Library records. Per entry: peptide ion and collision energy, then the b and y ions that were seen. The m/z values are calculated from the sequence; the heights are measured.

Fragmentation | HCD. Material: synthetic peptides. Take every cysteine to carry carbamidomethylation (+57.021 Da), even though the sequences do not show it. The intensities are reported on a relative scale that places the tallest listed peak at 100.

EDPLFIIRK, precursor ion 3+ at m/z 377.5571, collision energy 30
[147.1128,8] [y1];
[208.6526,3] [y3^2];
[245.0768,5] [b2];
[265.1947,8] [y4^2];
[303.2139,12] [y2];
[338.7289,20] [y5^2];
[342.1296,1] [b3];
[395.2709,16] [y6^2];
[416.2980,47] [y3];
[443.7973,27] [y7^2];
[529.3820,51] [y4];
[676.4504,100] [y5];
[789.5345,33] [y6]

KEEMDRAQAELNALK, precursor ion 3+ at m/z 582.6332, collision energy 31
[147.1128,48] [y1];
[258.1448,5] [b2];
[260.1969,16] [y2];
[331.2340,7] [y3];
[387.1874,2] [b3];
[445.2769,4] [y4];
[494.7295,2] [b8^2];
[530.2480,5] [b9^2];
[557.3224,12] [y10^2];
[558.3610,5] [y5];
[594.7693,15] [b10^2];
[614.8359,6] [y11^2];
[633.2549,2] [b5];
[651.3113,16] [b11^2];
[680.3561,20] [y12^2];
[708.3328,35] [b12^2];
[743.8514,45] [b13^2];
[744.8774,79] [y13^2];
[758.4407,5] [y7];
[800.3934,16] [b14^2];
[809.3987,100] [y14^2];
[886.4993,2] [y8];
[957.5364,1] [y9];
[988.4517,1] [b8];
[1486.6954,1] [b13]

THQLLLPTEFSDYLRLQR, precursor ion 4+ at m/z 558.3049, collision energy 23
[175.1190,1] [y1];
[239.1139,4] [b2];
[297.1739,5] [b5^2];
[343.2270,1] [y5^2];
[353.7159,6] [b6^2];
[367.1725,2] [b3];
[399.8840,1] [y9^3];
[402.2423,2] [b7^2];
[424.7587,4] [y6^2];
[452.7662,1] [b8^2];
[480.2565,10] [b4];
[482.2722,1] [y7^2];
[508.9317,100] [y12^3];
[517.2875,1] [b9^2];
[525.7881,5] [y8^2];
[546.6264,7] [y13^3];
[590.8217,1] [b10^2];
[593.3406,45] [b5];
[599.3224,15] [y9^2];
[663.8437,13] [y10^2];
[706.4246,41] [b6];
[714.3675,17] [y11^2];
[762.8939,68] [y12^2];
[819.4359,2] [y13^2];
[848.5101,1] [y6];
[1033.5676,1] [b9]